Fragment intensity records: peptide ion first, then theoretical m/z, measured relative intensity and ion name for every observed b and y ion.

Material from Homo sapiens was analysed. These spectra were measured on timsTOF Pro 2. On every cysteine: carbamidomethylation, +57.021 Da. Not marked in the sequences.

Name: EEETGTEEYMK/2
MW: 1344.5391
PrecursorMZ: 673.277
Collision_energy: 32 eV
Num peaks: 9
259.092 79 b2
441.217 76 y3
546.204 60 b5
570.259 37 y4
699.302 24 y5
800.349 73 y6
857.371 55 y7
958.419 100 y8
1087.461 28 y9

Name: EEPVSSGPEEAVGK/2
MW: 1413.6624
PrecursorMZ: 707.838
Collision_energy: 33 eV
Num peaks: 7
259.092 83 b2
455.214 56 b4
542.246 29 b5
786.399 100 y8
873.431 70 y9
960.463 62 y10
1156.584 49 y12

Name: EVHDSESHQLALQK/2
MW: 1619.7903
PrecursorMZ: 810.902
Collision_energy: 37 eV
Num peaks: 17
275.171 92 y2
366.177 64 b3
388.255 39 y3
459.293 100 y4
481.204 60 b4
572.377 72 y5
700.435 24 y6
784.311 39 b7
837.494 71 y7
921.370 29 b8
924.526 61 y8
1049.428 47 b9
1053.569 39 y9
1140.601 14 y10
1162.512 27 b10
1255.628 43 y11
1392.687 42 y12

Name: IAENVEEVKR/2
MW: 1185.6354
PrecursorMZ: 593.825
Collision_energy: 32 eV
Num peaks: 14
303.214 16 y2
314.171 22 b3
402.282 16 y3
428.214 21 b4
527.282 26 b5
531.325 12 y4
656.325 6 b6
660.367 100 y5
759.436 21 y6
785.368 8 b7
873.479 39 y7
1002.521 58 y8
1012.531 14 b9
1073.559 32 y9

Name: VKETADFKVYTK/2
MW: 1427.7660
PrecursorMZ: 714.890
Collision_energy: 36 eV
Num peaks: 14
357.213 85 b3
411.224 66 y3
510.292 74 y4
529.298 55 b5
638.387 51 y5
785.456 29 y6
791.393 85 b7
900.483 29 y7
919.488 36 b8
971.520 100 y8
1018.557 75 b9
1072.567 45 y9
1181.620 32 b10
1201.610 96 y10

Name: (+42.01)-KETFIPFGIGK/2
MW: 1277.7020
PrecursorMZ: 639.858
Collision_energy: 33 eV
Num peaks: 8
401.203 100 b3
548.271 74 b4
618.361 70 y6
661.356 60 b5
731.445 57 y7
878.513 48 y8
905.477 61 b7
1108.604 45 y10

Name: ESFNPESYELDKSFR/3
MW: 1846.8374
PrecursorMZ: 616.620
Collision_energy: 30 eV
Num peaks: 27
217.082 7 b2
322.187 2 y2
326.674 3 y5(2+)
364.150 5 b3
383.216 7 y6(2+)
409.219 6 y3
447.738 14 y7(2+)
478.193 17 b4
529.269 6 y8(2+)
537.314 9 y4
572.785 14 y9(2+)
637.307 19 y10(2+)
652.341 5 y5
685.833 100 y11(2+)
742.854 15 y12(2+)
765.425 15 y6
816.389 11 y13(2+)
837.370 2 b14(2+)
859.905 5 y14(2+)
894.468 14 y7
954.384 2 b8
1057.531 1 y8
1144.563 2 y9
1196.511 3 b10
1273.606 3 y10
1311.538 2 b11
1370.659 1 y11

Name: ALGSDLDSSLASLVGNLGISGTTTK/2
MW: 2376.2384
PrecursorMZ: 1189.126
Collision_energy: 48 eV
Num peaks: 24
349.208 78 y3
444.209 53 b5
507.277 100 y5
557.293 49 b6
594.309 56 y6
672.320 92 b7
707.393 24 y7
759.352 29 b8
764.415 71 y8
846.384 71 b9
877.499 81 y9
959.468 76 b10
991.542 28 y10
1030.505 54 b11
1048.563 28 y11
1117.537 13 b12
1147.632 38 y12
1230.621 26 b13
1260.716 55 y13
1329.690 91 b14
1347.748 35 y14
1386.711 71 b15
1418.785 16 y15
1613.838 12 b17

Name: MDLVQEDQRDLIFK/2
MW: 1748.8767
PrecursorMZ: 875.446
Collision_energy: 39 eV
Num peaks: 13
294.181 76 y2
360.159 46 b3
520.349 85 y4
587.286 68 b5
716.328 29 b6
791.477 61 y6
831.355 15 b7
919.536 72 y7
1034.563 62 y8
1163.605 35 y9
1291.664 29 y10
1343.626 60 b11
1456.710 100 b12